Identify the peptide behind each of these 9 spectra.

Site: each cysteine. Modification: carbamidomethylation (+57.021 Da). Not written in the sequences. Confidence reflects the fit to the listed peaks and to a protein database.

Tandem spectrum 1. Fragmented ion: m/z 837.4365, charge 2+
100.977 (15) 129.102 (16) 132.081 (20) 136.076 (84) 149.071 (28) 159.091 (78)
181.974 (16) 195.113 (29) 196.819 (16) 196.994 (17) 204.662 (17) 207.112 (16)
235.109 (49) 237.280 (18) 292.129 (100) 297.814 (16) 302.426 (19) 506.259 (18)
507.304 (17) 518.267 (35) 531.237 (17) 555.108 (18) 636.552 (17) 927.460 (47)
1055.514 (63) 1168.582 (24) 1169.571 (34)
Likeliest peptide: AYGLTIQYFVTQNR (90%)
Mods: none; Monoisotopic mass: 1672.8573 Da; Bond coverage: 6 of 13
Ion assignments:
m/z 518.267: y4
m/z 927.460: y7 +YFV
m/z 1055.514: y8 +Q
m/z 235.109: b2 +AY
m/z 292.129: b3 +G
m/z 506.259: b5 +LT
m/z 207.112: a2
m/z 136.076: imm. Y

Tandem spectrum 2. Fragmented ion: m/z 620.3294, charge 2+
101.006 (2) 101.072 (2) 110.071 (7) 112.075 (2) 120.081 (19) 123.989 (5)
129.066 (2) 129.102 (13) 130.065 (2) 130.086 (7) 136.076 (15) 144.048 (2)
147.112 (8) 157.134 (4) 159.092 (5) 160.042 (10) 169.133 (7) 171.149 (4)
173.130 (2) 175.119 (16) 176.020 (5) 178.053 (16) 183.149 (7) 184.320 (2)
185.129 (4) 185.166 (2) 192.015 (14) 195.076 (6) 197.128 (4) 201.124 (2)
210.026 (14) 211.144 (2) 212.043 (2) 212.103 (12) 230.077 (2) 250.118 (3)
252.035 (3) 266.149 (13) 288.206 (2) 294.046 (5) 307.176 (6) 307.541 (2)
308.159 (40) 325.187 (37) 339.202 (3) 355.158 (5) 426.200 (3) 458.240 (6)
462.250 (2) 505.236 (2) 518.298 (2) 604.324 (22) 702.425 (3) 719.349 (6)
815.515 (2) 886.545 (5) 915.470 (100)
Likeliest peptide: NPIPVDGICVR (99%)
Mods: only the fixed ones; Monoisotopic mass: 1238.6441 Da; Bond coverage: 5 of 10
Ion assignments:
m/z 175.119: y1 +R
m/z 604.324: y5
m/z 719.349: y6 +D
m/z 915.470: y8 +PV
m/z 458.240: y8++
m/z 212.103: b2 +NP
m/z 325.187: b3 +I
m/z 195.076: b2-NH3
m/z 307.176: b3-H2O
m/z 308.159: b3-NH3
m/z 169.133: int PV-CO
m/z 183.149: int PI-CO
m/z 197.128: int PV
m/z 211.144: int PI

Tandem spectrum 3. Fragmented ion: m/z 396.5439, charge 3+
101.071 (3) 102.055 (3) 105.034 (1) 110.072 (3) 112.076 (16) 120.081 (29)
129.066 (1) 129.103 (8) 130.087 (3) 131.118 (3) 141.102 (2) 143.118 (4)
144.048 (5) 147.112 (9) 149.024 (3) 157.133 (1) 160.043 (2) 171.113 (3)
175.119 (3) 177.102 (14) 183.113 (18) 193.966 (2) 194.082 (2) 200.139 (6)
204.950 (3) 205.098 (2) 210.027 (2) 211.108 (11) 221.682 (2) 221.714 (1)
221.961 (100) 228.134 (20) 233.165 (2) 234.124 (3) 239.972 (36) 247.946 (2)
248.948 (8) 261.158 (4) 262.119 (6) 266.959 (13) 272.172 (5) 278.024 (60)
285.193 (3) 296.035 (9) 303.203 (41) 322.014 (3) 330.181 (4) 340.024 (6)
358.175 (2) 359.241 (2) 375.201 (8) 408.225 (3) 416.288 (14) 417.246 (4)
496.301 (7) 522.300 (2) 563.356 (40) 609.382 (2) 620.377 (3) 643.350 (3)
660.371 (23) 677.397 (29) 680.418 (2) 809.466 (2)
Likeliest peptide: GFSSEAIHALR (90%)
Mods: none; Monoisotopic mass: 1186.6095 Da; Bond coverage: 7 of 10
Ion assignments:
m/z 175.119: y1 +R
m/z 359.241: y3 +AL
m/z 496.301: y4 +H
m/z 609.382: y5 +I
m/z 680.418: y6 +A
m/z 809.466: y7 +E
m/z 205.098: b2 +GF
m/z 177.102: a2
m/z 102.055: imm. E
m/z 110.072: imm. H
m/z 120.081: imm. F

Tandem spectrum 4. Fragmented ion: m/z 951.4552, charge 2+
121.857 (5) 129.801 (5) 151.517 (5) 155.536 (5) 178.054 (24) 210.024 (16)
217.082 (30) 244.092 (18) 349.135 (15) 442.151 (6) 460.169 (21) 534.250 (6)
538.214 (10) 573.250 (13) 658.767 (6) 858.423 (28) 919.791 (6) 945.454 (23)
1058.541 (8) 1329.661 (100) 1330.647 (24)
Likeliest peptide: SEDQLPSSLSPACNQLR (90%)
Mods: only the fixed ones; Monoisotopic mass: 1900.8949 Da; Bond coverage: 6 of 16
Ion assignments:
m/z 858.423: y7
m/z 945.454: y8 +S
m/z 1058.541: y9 +L
m/z 1329.661: y12 +PSS
m/z 217.082: b2 +SE
m/z 460.169: b4 +DQ
m/z 573.250: b5 +L
m/z 442.151: b4-H2O
m/z 244.092: int DQ

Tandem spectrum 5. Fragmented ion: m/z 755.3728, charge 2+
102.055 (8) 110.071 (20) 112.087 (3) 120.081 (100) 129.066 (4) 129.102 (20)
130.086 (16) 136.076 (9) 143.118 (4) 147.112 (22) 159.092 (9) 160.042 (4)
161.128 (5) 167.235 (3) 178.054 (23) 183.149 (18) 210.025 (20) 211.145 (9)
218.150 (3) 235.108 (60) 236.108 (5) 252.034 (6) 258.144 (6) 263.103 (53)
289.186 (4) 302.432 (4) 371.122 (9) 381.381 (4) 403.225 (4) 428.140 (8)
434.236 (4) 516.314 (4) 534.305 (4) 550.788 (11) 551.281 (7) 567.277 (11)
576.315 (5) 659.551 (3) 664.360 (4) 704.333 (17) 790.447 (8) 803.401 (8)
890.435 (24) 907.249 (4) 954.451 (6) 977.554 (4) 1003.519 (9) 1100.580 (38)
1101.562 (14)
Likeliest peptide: DFFPLSVHYQEK (99%)
Mods: none; Monoisotopic mass: 1508.7300 Da; Bond coverage: 8 of 11
Ion assignments:
m/z 147.112: y1 +K
m/z 567.277: y4 +YQE
m/z 704.333: y5 +H
m/z 803.401: y6 +V
m/z 890.435: y7 +S
m/z 1003.519: y8 +L
m/z 1100.580: y9 +P
m/z 550.788: y9++
m/z 263.103: b2 +DF
m/z 129.102: y1-H2O
m/z 130.086: y1-NH3
m/z 258.144: y2-H2O
m/z 235.108: a2
m/z 183.149: int PL-CO
m/z 211.145: int PL
m/z 534.305: int PLSVH
m/z 102.055: imm. E
m/z 110.071: imm. H
m/z 120.081: imm. F
m/z 136.076: imm. Y

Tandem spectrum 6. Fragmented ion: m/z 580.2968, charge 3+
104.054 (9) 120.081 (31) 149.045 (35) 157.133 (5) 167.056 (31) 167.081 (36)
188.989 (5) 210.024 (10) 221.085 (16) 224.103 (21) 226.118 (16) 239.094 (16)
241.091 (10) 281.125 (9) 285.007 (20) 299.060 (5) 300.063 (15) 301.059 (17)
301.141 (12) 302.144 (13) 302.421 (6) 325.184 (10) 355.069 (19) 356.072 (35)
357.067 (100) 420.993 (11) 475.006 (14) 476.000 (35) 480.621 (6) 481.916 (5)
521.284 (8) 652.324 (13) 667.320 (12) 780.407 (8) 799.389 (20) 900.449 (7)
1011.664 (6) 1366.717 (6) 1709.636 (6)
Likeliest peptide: LAPQVAQMTFMQFAR (90%)
Mods: none; Monoisotopic mass: 1737.8695 Da; Bond coverage: 4 of 14
Ion assignments:
m/z 521.284: y4
m/z 652.324: y5 +M
m/z 799.389: y6 +F
m/z 900.449: y7 +T
m/z 157.133: a2
m/z 104.054: imm. M
m/z 120.081: imm. F

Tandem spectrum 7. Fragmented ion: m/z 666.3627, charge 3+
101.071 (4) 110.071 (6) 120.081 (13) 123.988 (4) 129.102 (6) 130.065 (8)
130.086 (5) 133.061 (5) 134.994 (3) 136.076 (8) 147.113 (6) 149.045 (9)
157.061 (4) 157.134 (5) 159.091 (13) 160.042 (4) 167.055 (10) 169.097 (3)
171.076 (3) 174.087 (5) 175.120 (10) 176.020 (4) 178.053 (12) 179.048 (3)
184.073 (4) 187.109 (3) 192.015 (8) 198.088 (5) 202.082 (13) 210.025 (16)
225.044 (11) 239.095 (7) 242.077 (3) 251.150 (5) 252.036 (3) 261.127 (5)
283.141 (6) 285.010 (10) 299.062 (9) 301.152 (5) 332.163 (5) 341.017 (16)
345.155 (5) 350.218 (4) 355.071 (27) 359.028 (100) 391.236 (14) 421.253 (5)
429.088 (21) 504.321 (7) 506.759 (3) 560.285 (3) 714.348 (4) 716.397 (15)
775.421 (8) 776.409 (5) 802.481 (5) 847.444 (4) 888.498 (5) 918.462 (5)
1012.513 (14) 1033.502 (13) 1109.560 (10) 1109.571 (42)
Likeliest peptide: LHVAPWALPPNANNDVIR (90%)
Mods: none; Monoisotopic mass: 1996.0643 Da; Bond coverage: 7 of 17
Ion assignments:
m/z 175.120: y1 +R
m/z 1012.513: y9
m/z 506.759: y9++
m/z 1109.571: y10 +P
m/z 251.150: b2 +LH
m/z 350.218: b3 +V
m/z 421.253: b4 +A
m/z 775.421: b7 +PWA
m/z 888.498: b8 +L
m/z 110.071: imm. H
m/z 159.091: imm. W

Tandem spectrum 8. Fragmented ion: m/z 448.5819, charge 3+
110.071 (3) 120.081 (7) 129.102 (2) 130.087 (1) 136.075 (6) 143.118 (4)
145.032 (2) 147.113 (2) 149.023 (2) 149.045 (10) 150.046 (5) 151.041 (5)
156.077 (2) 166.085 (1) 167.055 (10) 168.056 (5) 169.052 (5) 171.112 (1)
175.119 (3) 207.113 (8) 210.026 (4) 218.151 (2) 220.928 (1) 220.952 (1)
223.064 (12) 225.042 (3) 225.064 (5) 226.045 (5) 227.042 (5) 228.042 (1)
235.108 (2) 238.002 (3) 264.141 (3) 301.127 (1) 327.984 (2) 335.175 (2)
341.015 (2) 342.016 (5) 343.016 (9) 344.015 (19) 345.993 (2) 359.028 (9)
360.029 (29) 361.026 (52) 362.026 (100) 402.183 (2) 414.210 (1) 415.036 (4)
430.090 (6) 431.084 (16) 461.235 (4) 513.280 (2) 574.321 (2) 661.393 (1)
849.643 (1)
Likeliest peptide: HYLVVSALGADAK (90%)
Mods: none; Monoisotopic mass: 1342.7245 Da; Bond coverage: 7 of 12
Ion assignments:
m/z 147.113: y1 +K
m/z 218.151: y2 +A
m/z 461.235: y5 +GAD
m/z 574.321: y6 +L
m/z 301.127: b2 +HY
m/z 414.210: b3 +L
m/z 513.280: b4 +V
m/z 129.102: y1-H2O
m/z 130.087: y1-NH3
m/z 110.071: imm. H
m/z 136.075: imm. Y

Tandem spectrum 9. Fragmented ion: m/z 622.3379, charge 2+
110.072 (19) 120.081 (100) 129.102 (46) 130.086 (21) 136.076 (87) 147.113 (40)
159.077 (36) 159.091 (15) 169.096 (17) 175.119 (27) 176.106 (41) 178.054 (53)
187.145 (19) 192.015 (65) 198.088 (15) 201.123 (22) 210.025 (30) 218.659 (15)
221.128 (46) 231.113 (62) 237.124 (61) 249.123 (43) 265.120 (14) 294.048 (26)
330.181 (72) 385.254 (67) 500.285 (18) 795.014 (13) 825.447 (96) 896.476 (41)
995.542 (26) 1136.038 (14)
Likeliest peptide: FTVAPLDDPLR (99%)
Mods: none; Monoisotopic mass: 1242.6608 Da; Bond coverage: 6 of 10
Ion assignments:
m/z 175.119: y1 +R
m/z 385.254: y3 +PL
m/z 500.285: y4 +D
m/z 825.447: y7 +PLD
m/z 896.476: y8 +A
m/z 995.542: y9 +V
m/z 249.123: b2 +FT
m/z 231.113: b2-H2O
m/z 330.181: b3-H2O
m/z 221.128: a2
m/z 169.096: int AP
m/z 201.123: int TV
m/z 120.081: imm. F

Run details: The protease used was trypsin. Spectra were acquired on Orbitrap Fusion. Charge deconvolution was applied to those fragments whose charge was readable.